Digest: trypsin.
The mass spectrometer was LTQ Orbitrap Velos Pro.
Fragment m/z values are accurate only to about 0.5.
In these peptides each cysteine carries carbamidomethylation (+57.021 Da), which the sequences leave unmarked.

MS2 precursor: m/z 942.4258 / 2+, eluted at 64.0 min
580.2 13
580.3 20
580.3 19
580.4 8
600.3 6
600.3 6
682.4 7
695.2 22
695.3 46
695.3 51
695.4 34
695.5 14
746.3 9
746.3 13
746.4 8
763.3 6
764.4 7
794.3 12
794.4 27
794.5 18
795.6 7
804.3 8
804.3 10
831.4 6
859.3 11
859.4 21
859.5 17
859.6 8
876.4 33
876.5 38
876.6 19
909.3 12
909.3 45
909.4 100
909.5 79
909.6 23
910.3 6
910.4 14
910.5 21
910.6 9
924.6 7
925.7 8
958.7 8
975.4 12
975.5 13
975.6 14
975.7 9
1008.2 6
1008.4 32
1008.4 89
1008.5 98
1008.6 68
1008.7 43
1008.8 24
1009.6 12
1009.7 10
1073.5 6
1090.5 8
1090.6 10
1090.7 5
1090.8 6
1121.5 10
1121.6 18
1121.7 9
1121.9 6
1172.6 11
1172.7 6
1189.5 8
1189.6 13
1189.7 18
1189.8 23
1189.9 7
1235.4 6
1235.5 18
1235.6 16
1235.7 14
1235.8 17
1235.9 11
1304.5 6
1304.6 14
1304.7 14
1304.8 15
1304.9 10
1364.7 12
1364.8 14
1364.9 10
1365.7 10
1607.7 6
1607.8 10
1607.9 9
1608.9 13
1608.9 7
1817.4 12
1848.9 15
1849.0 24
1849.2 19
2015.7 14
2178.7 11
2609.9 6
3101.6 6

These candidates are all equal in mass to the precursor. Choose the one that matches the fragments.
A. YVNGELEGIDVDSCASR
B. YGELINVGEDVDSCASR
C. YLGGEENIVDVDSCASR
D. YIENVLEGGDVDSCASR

C, i.e. YLGGEENIVDVDSCASR. Matched b and y ions per candidate: 8 for A, 8 for B, 17 for C and 12 for D.

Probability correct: 99%
Peak annotations: y(8) = 909.4, y(9) = 1008.5, y(6) = 695.3, b(8) = 876.5, y(7) = 794.4, b(11) = 1189.8, b(8)-NH3 = 859.4, y(5) = 580.3, y(11) = 1235.5, y(10) = 1121.6, b(12) = 1304.8, b(9) = 975.6, y(12) = 1364.8, b(7)-NH3 = 746.3, b(11)-NH3 = 1172.6, y(15) = 1607.8, y(15) 2+ = 804.3, b(10) = 1090.6, b(10)-NH3 = 1073.5, b(7) = 763.3